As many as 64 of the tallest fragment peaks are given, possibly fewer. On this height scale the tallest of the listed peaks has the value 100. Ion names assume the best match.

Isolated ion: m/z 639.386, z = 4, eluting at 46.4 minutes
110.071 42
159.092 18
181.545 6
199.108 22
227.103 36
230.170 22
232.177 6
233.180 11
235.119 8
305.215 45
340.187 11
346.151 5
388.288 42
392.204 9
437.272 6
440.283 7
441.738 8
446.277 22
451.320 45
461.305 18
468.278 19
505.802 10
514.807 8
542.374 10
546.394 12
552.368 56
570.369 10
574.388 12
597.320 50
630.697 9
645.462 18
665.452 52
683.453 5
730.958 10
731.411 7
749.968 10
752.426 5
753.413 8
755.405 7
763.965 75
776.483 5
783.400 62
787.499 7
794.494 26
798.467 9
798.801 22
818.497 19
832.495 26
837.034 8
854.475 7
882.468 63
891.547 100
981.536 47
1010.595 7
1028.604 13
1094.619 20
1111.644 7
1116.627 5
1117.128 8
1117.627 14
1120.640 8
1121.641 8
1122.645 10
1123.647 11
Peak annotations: 451.320 [y1] | 552.368 [y2] | 665.452 [y3] | 794.494 [y4] | 891.547 [y5] | 446.277 [y5++] | 1028.604 [y6] | 514.807 [y6++] | 730.958 [y7++] | 787.499 [y8++] | 837.034 [y9++] | 468.278 [b1] | 597.320 [b2] | 783.400 [b3] | 882.468 [b4] | 981.536 [b5] | 1094.619 [b6] | 763.965 [b7++] | 832.495 [b8++] | 630.697 [b10+++] | 776.483 [y4-H2O] | 437.272 [y5-H2O++] | 1010.595 [y6-H2O] | 505.802 [y6-H2O++] | 440.283 [a1] | 755.405 [a3] | 854.475 [a4] | 199.108 [int PE-CO] | 227.103 [int PE] | 235.119 [int HP] | 340.187 [int PEL] | 542.374 [int K(tmtpro)H-CO] | 546.394 [int IK(tmtpro)] | 570.369 [int K(tmtpro)H] | 645.462 [int VIK(tmtpro)] | 683.453 [int IK(tmtpro)H] | 110.071 [Imm-H] | 159.092 [Imm-W] | 305.215 [intact tag]
Putative peptide: (tmtpro)-YEWVVIK(tmtpro)HPELTK(tmtpro)
Estimated probability: 99%
Modified residues: a TMTpro tag on the N-terminus, a TMTpro tag on K7 and a TMTpro tag on K13 | Chemical formula: C103[13C]21H195N21[15N]6O29 | Monoisotopic mass: 2553.5141 Da | Intensity explained: 78% | Backbone bonds with an ion: 12 of 12 | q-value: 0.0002 | Organism: Mus musculus

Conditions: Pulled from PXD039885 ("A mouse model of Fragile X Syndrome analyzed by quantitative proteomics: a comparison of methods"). Taxonomy: Mus musculus. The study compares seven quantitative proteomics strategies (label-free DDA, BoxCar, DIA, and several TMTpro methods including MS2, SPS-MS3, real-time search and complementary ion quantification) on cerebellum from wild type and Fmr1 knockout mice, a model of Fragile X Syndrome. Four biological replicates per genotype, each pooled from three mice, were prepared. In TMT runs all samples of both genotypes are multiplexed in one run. Sample details: material: cerebellum; tmt mix: wild type and Fmr1 knockout. Protease: trypsin. Fragment spectra were generated by HCD and measured on Orbitrap Eclipse.